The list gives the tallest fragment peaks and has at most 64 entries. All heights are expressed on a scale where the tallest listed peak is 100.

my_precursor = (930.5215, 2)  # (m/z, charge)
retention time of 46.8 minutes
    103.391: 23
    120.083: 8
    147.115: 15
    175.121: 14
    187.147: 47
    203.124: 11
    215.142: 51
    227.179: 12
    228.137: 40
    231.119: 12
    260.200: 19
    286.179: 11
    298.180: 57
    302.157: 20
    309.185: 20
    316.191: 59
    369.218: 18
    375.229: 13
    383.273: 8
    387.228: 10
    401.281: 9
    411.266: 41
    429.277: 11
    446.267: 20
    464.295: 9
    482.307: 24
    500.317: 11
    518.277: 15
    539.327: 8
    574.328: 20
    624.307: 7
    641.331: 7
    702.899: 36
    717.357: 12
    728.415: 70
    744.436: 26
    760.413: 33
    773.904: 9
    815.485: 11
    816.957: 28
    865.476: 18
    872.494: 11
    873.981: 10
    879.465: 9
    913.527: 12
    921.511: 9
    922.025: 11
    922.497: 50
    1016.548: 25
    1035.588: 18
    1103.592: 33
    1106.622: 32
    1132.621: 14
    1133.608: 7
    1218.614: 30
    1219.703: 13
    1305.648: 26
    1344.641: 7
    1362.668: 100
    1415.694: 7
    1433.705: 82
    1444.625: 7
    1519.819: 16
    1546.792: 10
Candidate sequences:
#1 ININ[Deamidated]GGAIALGHPIGASGAR | near certain
Precursor mass error: +14.6 ppm | Bonds covered: 12 of 19 | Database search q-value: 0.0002 | Source protein: acetyl-CoA C-acetyltransferase (mevB, A0A1D2KQ86) | Location: 333-352 | Species: Brochothrix thermosphacta
Labelled peaks:
y1	175.121
b2	228.137
y6	518.277
b7-NH3	624.307
b7	641.331
y16++	702.899
y8	728.415
y17++	760.413
y18++	816.957
y9	865.476
y19++	873.981
precursor-H2O++	921.511
y10	922.497
y11	1035.588
y12	1106.622
b12	1132.621
y13	1219.703
y17	1519.819

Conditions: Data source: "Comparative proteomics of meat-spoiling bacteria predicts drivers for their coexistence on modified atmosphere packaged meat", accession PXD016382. Sample details: material: bacterial cells; medium: meat simulation medium; time: exponential growth phase. The digestion used trypsin. Recorded with HCD fragmentation (instrument: Q Exactive HF-X).